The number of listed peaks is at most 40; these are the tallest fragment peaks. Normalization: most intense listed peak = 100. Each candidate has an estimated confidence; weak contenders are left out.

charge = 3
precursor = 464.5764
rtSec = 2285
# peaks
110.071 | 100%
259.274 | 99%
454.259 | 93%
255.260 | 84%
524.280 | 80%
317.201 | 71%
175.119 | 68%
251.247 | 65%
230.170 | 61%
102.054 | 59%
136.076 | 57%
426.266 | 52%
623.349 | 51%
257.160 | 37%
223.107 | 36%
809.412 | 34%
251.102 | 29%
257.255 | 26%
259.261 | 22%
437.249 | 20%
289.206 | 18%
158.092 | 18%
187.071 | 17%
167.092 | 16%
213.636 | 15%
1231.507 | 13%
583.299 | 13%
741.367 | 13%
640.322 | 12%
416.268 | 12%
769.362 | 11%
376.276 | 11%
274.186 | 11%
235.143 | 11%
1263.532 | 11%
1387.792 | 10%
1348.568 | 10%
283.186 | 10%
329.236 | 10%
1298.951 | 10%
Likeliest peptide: [+229.1629]-SHEGEVSYVR (0.99)
PTMs: a TMT 6/10/11-plex tag on the N-terminus
Precursor mass error: +2.1 ppm
Bond coverage: 9 of 9
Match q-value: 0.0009
Stretches of unproven order: none
Fragment assignments:
y1: 175.119
y2: 274.186
y3: 437.249
y4: 524.280
y5: 623.349
y7: 809.412
b1: 317.201
b2: 454.259
b3: 583.299
b4: 640.322
b5: 769.362
y1-NH3: 158.092
y2-NH3: 257.160
a1: 289.206
a2: 426.266
a5: 741.367
internal EG: 187.071
internal SY-CO: 223.107
internal SY: 251.102
immonium E: 102.054
immonium H: 110.071
immonium Y: 136.076
tag ion: 230.170

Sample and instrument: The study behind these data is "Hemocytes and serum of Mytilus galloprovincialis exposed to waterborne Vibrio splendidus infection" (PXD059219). Species of origin: Mytilus galloprovincialis. Protease for the digest: trypsin. Data acquired on LTQ Orbitrap Elite.